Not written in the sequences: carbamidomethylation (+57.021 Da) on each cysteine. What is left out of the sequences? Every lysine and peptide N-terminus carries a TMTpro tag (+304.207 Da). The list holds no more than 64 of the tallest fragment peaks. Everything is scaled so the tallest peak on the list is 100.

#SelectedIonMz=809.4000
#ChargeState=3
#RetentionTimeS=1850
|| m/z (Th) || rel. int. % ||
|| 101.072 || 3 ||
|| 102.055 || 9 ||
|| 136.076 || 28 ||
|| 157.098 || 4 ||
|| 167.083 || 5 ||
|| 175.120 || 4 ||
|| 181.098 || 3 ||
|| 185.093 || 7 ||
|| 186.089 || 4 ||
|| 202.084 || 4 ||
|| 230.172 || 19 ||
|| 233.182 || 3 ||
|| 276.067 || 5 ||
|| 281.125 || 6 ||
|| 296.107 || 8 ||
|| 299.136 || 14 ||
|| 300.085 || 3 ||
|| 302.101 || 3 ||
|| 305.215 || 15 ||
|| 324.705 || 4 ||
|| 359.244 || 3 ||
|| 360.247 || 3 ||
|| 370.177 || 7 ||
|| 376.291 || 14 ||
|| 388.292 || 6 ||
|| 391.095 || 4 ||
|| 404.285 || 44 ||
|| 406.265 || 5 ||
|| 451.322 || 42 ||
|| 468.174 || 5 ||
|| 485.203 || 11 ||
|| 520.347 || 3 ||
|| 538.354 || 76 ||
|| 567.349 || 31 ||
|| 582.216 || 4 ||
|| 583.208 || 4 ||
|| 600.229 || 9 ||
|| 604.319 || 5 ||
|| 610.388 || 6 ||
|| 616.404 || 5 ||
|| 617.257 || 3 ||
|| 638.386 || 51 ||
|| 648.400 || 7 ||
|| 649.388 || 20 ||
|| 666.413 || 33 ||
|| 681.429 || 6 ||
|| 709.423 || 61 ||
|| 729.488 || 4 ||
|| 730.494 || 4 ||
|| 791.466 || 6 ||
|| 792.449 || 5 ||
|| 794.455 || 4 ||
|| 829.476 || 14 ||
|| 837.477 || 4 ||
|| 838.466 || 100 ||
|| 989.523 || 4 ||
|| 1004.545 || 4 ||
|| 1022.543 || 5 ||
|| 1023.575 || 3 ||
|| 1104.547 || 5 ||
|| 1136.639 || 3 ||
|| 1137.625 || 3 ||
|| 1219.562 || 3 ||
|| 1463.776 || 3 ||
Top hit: VYAAEPSNADDCYQSK, 99%
Mods: only the fixed ones; Chemical formula: C92[13C]14H162N22[15N]4O36S; Calculated monoisotopic mass: 2425.1717 Da; Explained intensity: 83%; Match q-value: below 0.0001; Source protein: Serine racemase (Srr, Q9QZX7); Position in protein: 206-221; Protein's organism: Mus musculus; Order taken from the database: P6-S7, N8-A9, D11-C12
Peak annotations:
101.07  Imm-Q
102.06  Imm-E
136.08  Imm-Y
157.10  internal PS-CO
167.08  internal PS-H2O
185.09  internal PS
186.09  internal NA
202.08  internal SN
276.07  internal DC
281.13  internal PSN-H2O
299.14  internal PSN
302.10  internal ADD
305.22  whole tag
324.71  y3-H2O^2+
376.29  a1
391.10  internal DDC
404.29  b1
451.32  y1
485.20  internal PSNAD
520.35  y2-H2O
538.35  y2
567.35  b2
600.23  internal PSNADD
610.39  a3
638.39  b3
648.40  y3-H2O
649.39  y3-NH3
666.41  y3
681.43  a4
709.42  b4
829.48  y4
838.47  b5
1004.55  b7-H2O
1022.54  b7
1104.55  y6
1219.56  y7

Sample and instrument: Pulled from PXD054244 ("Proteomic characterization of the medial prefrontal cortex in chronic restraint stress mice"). Taxonomy: Mus musculus. Sample conditions: material: medial prefrontal cortex. Digest: trypsin. Recorded on Orbitrap Fusion Lumos.